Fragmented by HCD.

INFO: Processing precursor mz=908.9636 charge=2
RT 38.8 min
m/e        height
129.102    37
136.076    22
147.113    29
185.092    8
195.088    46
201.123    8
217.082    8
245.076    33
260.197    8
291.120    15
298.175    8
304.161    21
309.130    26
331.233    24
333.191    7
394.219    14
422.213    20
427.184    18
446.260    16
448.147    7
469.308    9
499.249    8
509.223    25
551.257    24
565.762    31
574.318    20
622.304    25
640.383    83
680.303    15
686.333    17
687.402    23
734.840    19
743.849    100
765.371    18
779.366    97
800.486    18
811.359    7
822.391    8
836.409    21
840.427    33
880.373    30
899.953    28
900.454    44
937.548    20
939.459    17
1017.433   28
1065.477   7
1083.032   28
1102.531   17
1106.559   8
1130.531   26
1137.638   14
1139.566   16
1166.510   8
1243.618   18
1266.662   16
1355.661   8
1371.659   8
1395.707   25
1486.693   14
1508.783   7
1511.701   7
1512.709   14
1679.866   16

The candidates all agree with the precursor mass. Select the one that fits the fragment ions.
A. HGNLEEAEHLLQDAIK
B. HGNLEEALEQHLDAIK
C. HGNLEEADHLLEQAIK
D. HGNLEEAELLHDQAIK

Result: A, HGNLEEAEHLLQDAIK. Matched ions (b and y): 31 for A, 20 for B, 17 for C and 23 for D.

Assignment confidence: high, 99%
Ion assignments:
| m/z | ion |
|---|---|
| 147.113 | y_1 |
| 260.197 | y_2 |
| 331.233 | y_3 |
| 446.260 | y_4 |
| 574.318 | y_5 |
| 687.402 | y_6 |
| 800.486 | y_7 |
| 937.548 | y_8 |
| 1137.638 | y_10 |
| 1266.662 | y_11 |
| 1395.707 | y_12 |
| 1508.783 | y_13 |
| 1679.866 | y_15 |
| 840.427 | y_15^2 |
| 195.088 | b_2 |
| 309.130 | b_3 |
| 422.213 | b_4 |
| 551.257 | b_5 |
| 680.303 | b_6 |
| 880.373 | b_8 |
| 1017.433 | b_9 |
| 509.223 | b_9^2 |
| 1130.531 | b_10 |
| 565.762 | b_10^2 |
| 1243.618 | b_11 |
| 622.304 | b_11^2 |
| 1371.659 | b_12 |
| 686.333 | b_12^2 |
| 1486.693 | b_13 |
| 743.849 | b_13^2 |
| 779.366 | b_14^2 |
| 129.102 | y_1-H2O |
| 291.120 | b_3-H2O |
| 734.840 | b_13-H2O^2 |
| 394.219 | a_4 |
| 1102.531 | a_10 |
| 899.953 | prec-H2O^2 |
| 900.454 | prec-NH3^2 |